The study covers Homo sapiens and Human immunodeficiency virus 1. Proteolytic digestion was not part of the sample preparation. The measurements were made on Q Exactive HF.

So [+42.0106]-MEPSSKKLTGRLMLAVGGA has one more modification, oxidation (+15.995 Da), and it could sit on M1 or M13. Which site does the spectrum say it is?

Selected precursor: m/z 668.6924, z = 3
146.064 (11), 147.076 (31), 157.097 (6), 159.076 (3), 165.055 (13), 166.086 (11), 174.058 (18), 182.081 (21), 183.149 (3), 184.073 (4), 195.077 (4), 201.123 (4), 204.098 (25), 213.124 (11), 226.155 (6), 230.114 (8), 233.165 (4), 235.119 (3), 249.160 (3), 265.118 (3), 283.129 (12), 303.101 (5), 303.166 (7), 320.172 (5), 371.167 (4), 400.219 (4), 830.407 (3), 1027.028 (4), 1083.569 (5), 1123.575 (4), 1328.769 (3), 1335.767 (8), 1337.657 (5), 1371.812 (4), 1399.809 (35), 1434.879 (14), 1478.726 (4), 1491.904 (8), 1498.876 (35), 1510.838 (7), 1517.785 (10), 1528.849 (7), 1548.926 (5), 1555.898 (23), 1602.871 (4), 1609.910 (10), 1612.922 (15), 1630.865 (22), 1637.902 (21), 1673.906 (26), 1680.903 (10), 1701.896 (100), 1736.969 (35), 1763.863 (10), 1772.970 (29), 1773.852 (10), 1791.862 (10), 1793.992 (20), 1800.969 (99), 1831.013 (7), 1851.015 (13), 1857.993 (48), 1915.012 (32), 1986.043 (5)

Checked against b1+ at 174.058, b2+ at 303.101 and y18+ at 1831.013: M13 fits, no fit for M1. site: M13 | peptide: [+42.0106]-MEPSSKKLTGRLM[+15.9949]LAVGGA.

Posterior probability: 0.99
Assignments: [(147.076, "y2+"), (204.098, "y3+"), (303.166, "y4+"), (1831.013, "y18+"), (174.058, "b1+"), (303.101, "b2+"), (830.407, "b7+"), (1517.785, "b13+"), (1630.865, "b14+"), (1701.896, "b15+"), (1800.969, "b16+"), (1857.993, "b17+"), (1915.012, "b18+"), (1637.902, "b15-CH4SO+"), (1736.969, "b16-CH4SO+"), (1793.992, "b17-CH4SO+"), (1851.015, "b18-CH4SO+"), (146.064, "a1+"), (1602.871, "a14+"), (1673.906, "a15+"), (1772.970, "a16+"), (157.097, "int VG"), (159.076, "int TG"), (400.219, "int PSSK")]